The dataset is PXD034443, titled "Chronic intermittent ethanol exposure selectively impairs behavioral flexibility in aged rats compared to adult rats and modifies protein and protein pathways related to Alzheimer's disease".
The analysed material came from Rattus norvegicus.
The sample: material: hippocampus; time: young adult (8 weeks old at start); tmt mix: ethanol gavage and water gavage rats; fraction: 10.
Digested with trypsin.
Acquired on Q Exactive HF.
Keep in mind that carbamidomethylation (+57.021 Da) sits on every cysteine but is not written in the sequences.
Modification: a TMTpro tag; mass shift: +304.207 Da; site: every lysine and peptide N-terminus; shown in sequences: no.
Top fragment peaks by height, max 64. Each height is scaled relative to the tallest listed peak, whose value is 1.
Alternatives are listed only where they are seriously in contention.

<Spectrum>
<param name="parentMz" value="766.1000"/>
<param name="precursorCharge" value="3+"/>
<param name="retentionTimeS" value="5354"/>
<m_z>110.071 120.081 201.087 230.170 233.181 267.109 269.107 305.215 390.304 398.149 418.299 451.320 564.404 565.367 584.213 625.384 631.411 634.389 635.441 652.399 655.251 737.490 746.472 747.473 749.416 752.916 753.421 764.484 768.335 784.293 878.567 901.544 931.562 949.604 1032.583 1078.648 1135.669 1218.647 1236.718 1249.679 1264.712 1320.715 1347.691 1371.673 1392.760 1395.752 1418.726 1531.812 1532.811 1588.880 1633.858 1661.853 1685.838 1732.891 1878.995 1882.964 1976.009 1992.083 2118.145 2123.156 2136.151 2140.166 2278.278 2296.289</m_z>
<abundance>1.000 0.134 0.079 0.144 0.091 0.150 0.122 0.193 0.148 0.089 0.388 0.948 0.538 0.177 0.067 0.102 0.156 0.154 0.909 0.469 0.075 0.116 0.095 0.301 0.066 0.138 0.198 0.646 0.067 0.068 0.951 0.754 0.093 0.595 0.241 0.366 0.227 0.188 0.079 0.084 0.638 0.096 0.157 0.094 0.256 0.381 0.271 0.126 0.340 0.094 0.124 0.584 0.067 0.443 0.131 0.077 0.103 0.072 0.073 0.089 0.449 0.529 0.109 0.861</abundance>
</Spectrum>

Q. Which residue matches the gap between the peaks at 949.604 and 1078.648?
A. The gap is 129.044, which matches glutamate (E), residue mass 129.043.

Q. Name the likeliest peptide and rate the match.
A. IFSIIAEGEMHEAIK
Confidence: near certain
Other contenders: n/a

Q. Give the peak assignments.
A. immonium H = 110.071, immonium F = 120.081, AE internal = 201.087, HE internal = 267.109, MH internal = 269.107, tag ion = 305.215, a1 = 390.304, EMH internal = 398.149, b1 = 418.299, y1 = 451.320, y2 = 564.404, b2 = 565.367, b3-H2O = 634.389, y3 = 635.441, b3 = 652.399, y4-H2O = 746.472, b4-H2O = 747.473, y4 = 764.484, b5 = 878.567, y5 = 901.544, b6 = 949.604, y6 = 1032.583, b7 = 1078.648, b8 = 1135.669, y8 = 1218.647, a9 = 1236.718, b9 = 1264.712, y9 = 1347.691, b10 = 1395.752, y10 = 1418.726, y11 = 1531.812, b11 = 1532.811, a12 = 1633.858, b12 = 1661.853, b13 = 1732.891, y14 = 1878.995, precursor = 2296.289

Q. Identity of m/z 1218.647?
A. The annotation at m/z 1218.647 is y8, which stands for the last 8 residues (GEMHEAIK), charge 1+.

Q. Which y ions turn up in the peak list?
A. y1, y2, y3, y4, y5, y6, y8, y9, y10, y11 and y14.